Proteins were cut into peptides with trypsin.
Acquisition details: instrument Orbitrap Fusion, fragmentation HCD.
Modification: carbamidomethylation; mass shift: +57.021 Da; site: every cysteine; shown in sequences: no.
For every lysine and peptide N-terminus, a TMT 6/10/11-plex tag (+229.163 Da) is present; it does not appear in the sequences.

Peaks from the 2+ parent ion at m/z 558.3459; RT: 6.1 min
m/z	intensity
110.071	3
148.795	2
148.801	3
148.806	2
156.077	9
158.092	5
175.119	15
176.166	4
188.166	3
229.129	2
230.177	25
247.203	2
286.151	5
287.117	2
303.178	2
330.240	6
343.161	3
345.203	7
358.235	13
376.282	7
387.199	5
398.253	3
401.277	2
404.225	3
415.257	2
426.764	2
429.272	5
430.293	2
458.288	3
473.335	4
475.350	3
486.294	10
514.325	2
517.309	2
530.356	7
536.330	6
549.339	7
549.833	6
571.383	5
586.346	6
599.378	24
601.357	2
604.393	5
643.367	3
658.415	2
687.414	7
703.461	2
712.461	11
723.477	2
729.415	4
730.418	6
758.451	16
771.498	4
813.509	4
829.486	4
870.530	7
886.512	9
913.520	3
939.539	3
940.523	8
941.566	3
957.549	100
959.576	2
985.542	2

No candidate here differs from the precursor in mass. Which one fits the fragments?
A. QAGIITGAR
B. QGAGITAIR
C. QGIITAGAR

A, which is QAGIITGAR.

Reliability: 99%
Ion assignments: 175.119 y1, 303.178 y3, 404.225 y4, 517.309 y5, 687.414 y7, 758.451 y8, 358.235 b1, 429.272 b2, 486.294 b3, 599.378 b4, 712.461 b5, 813.509 b6, 870.530 b7, 941.566 b8, 158.092 y1-NH3, 229.129 y2-NH3, 286.151 y3-NH3, 387.199 y4-NH3, 330.240 a1, 401.277 a2, 458.288 a3, 571.383 a4, 549.339 precursor-H2O^2+, 549.833 precursor-NH3^2+